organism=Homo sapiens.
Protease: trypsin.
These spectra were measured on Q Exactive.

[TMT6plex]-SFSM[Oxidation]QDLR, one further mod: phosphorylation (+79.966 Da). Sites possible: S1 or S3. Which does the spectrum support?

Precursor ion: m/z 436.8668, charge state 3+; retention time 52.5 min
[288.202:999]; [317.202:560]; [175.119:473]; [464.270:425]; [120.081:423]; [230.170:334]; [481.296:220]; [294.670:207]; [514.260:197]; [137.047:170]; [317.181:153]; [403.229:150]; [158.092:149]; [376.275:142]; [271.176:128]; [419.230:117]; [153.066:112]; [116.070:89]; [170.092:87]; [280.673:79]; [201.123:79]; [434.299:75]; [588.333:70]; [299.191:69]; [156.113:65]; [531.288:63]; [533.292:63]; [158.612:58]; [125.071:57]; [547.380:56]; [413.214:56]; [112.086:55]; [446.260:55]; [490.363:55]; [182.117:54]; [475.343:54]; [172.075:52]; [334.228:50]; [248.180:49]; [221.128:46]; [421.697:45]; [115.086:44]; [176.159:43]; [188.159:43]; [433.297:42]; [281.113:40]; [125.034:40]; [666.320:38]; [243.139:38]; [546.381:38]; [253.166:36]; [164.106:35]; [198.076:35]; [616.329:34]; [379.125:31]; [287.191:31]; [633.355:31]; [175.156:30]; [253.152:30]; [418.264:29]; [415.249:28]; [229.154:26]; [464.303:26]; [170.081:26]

The site turns out to be S3: [TMT6plex]-SFS[Phospho]M[Oxidation]QDLR. A fit to b1 at 317.202 and b2 at 464.270 is obtained with S3 and not with S1.

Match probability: 0.99
Peak assignments: y2 = 288.202, b1 = 317.202, y1 = 175.119, b2 = 464.270, imm F = 120.081, cleaved tag = 230.170, y4-17 = 514.260, y3 = 403.229, y1-17 = 158.092, y2-17 = 271.176, y4 = 531.288, b3-98 = 533.292, imm R-17 = 112.086, b2-18 = 446.260